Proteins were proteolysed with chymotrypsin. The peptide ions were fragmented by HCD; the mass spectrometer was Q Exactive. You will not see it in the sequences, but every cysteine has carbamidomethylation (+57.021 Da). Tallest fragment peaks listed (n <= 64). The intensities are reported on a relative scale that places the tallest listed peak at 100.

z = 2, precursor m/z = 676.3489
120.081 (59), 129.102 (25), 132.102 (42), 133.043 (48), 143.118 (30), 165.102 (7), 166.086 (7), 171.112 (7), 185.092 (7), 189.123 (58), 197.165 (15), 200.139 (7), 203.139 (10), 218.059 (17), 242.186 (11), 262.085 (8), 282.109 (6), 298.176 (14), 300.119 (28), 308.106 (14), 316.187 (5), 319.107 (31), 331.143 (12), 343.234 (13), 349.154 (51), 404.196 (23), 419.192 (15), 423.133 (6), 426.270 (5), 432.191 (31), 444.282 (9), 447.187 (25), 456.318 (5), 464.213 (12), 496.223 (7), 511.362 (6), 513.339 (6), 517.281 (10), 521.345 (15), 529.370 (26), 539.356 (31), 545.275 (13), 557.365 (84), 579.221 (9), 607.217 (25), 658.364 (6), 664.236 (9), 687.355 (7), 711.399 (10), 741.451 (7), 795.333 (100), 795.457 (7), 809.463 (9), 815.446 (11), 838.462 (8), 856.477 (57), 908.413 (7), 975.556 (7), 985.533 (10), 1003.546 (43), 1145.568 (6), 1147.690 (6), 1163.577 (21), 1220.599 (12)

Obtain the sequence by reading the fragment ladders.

Taking the precursor at m/z 676.3489 with its charge of 2+, we get a neutral mass of 1350.683 Da.

y series, C-terminal residue first, counted from water plus a proton (19.018):
y1 132.102: +113.084 = L/I
y2 189.123: +57.021 = G
y3 349.154: +160.031 = C(+57.02)
y4 496.223: +147.069 = F
y 795.333: +299.110 = an unassigned stretch
y 908.413: +113.080 = L/I
Between the last y ion and the whole peptide (MH+): 443.28 = an unassigned stretch

From the N-terminus, the b series, with one proton (1.007) as its origin:
b2 242.186: +241.179 = maybe K + L/I; order not shown
b3 343.234: +101.048 = T
b4 444.282: +101.048 = T
b5 557.365: +113.083 = L/I
b7 741.451: +184.086 = maybe P + S; order not shown
b8 856.477: +115.026 = D
b9 1003.546: +147.069 = F
b10 1163.577: +160.031 = C(+57.02)
b11 1220.599: +57.022 = G
Going from the last b ion to the whole peptide (MH+ minus water): 113.08 = L/I

These steps get as far as (241.179 Da)TTL(184.086 Da)DFCGL, leaving the gaps open. Read L as L or I.

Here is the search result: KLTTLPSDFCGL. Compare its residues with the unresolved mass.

241.179 = KL (calculated 241.179)
184.086 = PS (calculated 184.085)
The peptide's calculated mass is 1350.685 Da.

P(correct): 99%
Fragment matches: Imm-F (120.081), y1 (132.102), Imm-C(cam) (133.043), y2-H2O (171.112), PS internal (185.092), y2 (189.123), CG internal (218.059), b2 (242.186), PSD-H2O internal (282.109), LPS internal (298.176), PSD internal (300.119), FC internal (308.106), LTT internal (316.187), y3-H2O (331.143), b3 (343.234), y3 (349.154), DFC internal (423.133), b4-H2O (426.270), b4 (444.282), PSDF internal (447.187), y4 (496.223), a5 (529.370), b5-H2O (539.356), b5 (557.365), PSDFC internal (607.217), PSDFCG internal (664.236), b7 (741.451), y7 (795.333), b8-H2O (838.462), b8 (856.477), y8 (908.413), a9 (975.556), b9-H2O (985.533), b9 (1003.546), b10-H2O (1145.568), b10 (1163.577), b11 (1220.599)